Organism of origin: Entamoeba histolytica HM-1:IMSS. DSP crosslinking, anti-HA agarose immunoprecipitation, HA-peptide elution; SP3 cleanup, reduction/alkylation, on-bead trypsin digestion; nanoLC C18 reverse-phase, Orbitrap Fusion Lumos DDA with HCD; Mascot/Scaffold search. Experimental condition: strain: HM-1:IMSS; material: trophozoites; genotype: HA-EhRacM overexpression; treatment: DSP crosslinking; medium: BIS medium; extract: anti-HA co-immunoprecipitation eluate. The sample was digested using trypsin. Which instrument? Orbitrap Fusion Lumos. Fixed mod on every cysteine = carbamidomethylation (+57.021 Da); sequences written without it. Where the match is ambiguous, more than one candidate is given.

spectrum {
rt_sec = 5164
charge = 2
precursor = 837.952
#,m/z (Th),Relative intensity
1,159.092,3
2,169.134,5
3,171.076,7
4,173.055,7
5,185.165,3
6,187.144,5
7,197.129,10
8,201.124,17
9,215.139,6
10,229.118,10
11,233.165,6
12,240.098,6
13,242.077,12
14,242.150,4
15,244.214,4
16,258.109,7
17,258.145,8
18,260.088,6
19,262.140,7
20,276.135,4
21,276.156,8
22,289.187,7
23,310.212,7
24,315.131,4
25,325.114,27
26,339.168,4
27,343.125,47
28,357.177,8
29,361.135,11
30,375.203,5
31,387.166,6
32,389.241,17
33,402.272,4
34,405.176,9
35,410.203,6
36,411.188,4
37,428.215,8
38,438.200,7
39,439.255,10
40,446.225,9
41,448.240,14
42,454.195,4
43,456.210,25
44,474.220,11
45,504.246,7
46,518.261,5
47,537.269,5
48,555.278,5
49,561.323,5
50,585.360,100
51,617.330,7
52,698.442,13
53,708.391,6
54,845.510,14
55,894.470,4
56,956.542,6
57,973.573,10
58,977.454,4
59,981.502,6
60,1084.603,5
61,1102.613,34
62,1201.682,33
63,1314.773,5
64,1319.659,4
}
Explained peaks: y2 at 276.156; y3 at 389.241; y5 at 585.360; y6 at 698.442; y7 at 845.510; y8 at 973.573; y9 at 1102.613; y10 at 1201.682; y11 at 1314.773; b2 at 173.055; b3 at 260.088; b4 at 361.135; b5 at 474.220; b9 at 977.454; y2-H2O at 258.145; y8-NH3 at 956.542; y9-H2O at 1084.603; b3-H2O at 242.077; b4-H2O at 343.125; b5-H2O at 456.210; b6-H2O at 555.278; a5 at 446.225; internal PV-CO at 169.134; internal TI-CO at 187.144; internal PV at 197.129; internal VE-CO at 201.124; internal TI at 215.139; internal VE at 229.118; internal EQ-H2O at 240.098; internal EQ at 258.109; internal QF at 276.135; internal IPV at 310.212; internal VEQ-H2O at 339.168; internal VEQ at 357.177; internal EQF-H2O at 387.166; internal EQF at 405.176; internal PVLE at 439.255; internal VEQF at 504.246; internal EQFI at 518.261
Proposed peptide: DGSTIVEQFIPVLEK
Certainty: high
Modified residues: none; Calculated mass: 1673.8876 Da; Bonds covered: 11 of 14; Protein: Ral GTPase-activating protein subunit alpha/beta N-terminal domain-containing protein (EHI_170170, C4M1D9); Location: 514-528; Measured neutral mass: 1673.889 Da; Order not shown by the fragments: D1-G2, P11-V12, E14-K15